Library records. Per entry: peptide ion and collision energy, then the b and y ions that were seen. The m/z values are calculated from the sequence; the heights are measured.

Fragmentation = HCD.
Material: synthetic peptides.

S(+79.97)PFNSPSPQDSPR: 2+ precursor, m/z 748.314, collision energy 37
175.119 ... 10 (y1); 265.058 ... 3 (b2); 272.172 ... 14 (y2); 350.175 ... 6 (y6 2+); 359.204 ... 51 (y3);
412.127 ... 12 (b3); 442.217 ... 3 (y8 2+); 474.231 ... 5 (y4); 526.170 ... 2 (b4); 602.289 ... 3 (y5);
699.342 ... 34 (y6); 786.374 ... 12 (y7); 883.427 ... 100 (y8); 970.459 ... 45 (y9); 1084.502 ... 90 (y10);
1231.570 ... 11 (y11)

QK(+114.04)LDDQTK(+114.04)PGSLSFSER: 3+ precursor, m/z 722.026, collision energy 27
175.119 ... 2 (y1); 371.204 ... 2 (b2); 472.228 ... 2 (b7 2+); 484.288 ... 2 (b3); 490.246 ... 31 (y9 2+);
538.262 ... 3 (y4); 593.297 ... 5 (b8 2+); 599.315 ... 1 (b4); 611.315 ... 10 (y10 2+); 625.294 ... 10 (y5);
670.334 ... 2 (b10 2+); 714.342 ... 3 (b5); 738.378 ... 5 (y6); 783.381 ... 1 (y13 2+); 842.400 ... 3 (b6);
882.432 ... 10 (y8); 897.437 ... 4 (y15 2+); 943.448 ... 12 (b7); 979.484 ... 100 (y9); 1018.506 ... 2 (y16 2+);
1185.586 ... 2 (b8); 1221.622 ... 2 (y10)

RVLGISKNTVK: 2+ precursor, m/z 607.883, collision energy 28
147.113 ... 75 (y1); 246.181 ... 50 (y2); 347.229 ... 25 (y3); 485.296 ... 50 (b9 2+); 534.830 ... 100 (b10 2+);
539.366 ... 75 (b5); 754.493 ... 50 (b7); 1068.652 ... 50 (b10)

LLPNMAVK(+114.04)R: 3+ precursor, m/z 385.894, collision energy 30
175.119 ... 70 (y1); 227.175 ... 43 (b2); 417.257 ... 45 (y2); 465.253 ... 43 (y7 2+); 516.325 ... 89 (y3);
587.362 ... 94 (y4); 718.403 ... 83 (y5); 832.446 ... 100 (y6)

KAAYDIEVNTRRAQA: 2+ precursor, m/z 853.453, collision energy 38
200.139 ... 10 (b2); 271.176 ... 13 (b3); 434.240 ... 6 (b4); 445.252 ... 10 (y4); 458.260 ... 10 (y8 2+);
549.267 ... 26 (b5); 579.323 ... 100 (y10 2+); 636.836 ... 6 (y11 2+); 662.351 ... 6 (b6); 709.381 ... 10 (b12 2+);
718.368 ... 10 (y12 2+); 753.887 ... 19 (y13 2+); 789.405 ... 16 (y14 2+); 808.929 ... 6 (b14 2+); 915.512 ... 10 (y8);
1044.554 ... 6 (y9); 1157.639 ... 6 (y10)

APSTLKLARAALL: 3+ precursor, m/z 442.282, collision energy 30
132.102 ... 66 (y1); 169.097 ... 23 (b2); 245.186 ... 14 (y2); 256.129 ... 3 (b3); 357.177 ... 2 (b4);
428.292 ... 13 (y8 2+); 469.793 ... 11 (b9 2+); 484.834 ... 8 (y9 2+); 505.311 ... 77 (b10 2+); 535.358 ... 13 (y10 2+);
540.830 ... 43 (b11 2+); 543.361 ... 11 (y5); 578.874 ... 100 (y11 2+); 597.372 ... 31 (b12 2+); 614.398 ... 47 (y6);
627.401 ... 84 (y12 2+); 727.482 ... 57 (y7); 855.577 ... 26 (y8); 968.661 ... 6 (y9); 1009.615 ... 6 (b10);
1069.709 ... 3 (y10); 1080.652 ... 5 (b11); 1156.741 ... 2 (y11)